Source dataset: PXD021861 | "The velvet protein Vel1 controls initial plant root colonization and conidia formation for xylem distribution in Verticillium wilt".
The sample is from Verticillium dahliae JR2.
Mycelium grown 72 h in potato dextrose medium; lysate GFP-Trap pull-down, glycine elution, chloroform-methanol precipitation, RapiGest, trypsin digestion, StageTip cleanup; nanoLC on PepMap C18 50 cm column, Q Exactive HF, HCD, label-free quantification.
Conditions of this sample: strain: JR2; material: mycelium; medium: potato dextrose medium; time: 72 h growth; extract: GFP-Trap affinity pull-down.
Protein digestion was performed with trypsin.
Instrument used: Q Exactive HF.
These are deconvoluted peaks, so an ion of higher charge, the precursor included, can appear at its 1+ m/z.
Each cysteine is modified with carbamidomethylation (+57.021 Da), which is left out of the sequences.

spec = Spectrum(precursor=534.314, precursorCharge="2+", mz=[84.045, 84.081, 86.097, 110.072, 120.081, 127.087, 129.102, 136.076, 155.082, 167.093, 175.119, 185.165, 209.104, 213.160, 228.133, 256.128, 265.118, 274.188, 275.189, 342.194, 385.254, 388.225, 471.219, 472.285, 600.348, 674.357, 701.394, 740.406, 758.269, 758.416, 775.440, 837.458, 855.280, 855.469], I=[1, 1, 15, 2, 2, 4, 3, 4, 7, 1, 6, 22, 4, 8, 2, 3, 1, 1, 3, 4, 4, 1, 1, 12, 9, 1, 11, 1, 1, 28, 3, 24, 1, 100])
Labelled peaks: 175.12 y1, 385.25 y3, 472.29 y4, 600.35 y5, 701.39 y6, 758.42 y7, 855.47 y8, 213.16 b2, 342.19 y6-H2O++, 740.41 y7-H2O, 837.46 y8-H2O, 185.17 a2, 127.09 PG-CO internal, 155.08 PG internal, 256.13 PGT internal, 471.22 PGTQS internal, 84.05 imm(Q-NH3), 86.10 imm(L/I)
Shortlist:
#1 VLPGTQSPLR (very strong)
Modifications: none
Formula: C47H82N14O14
Backbone bonds with an ion: 7 of 9
Observed mass: 1066.613 Da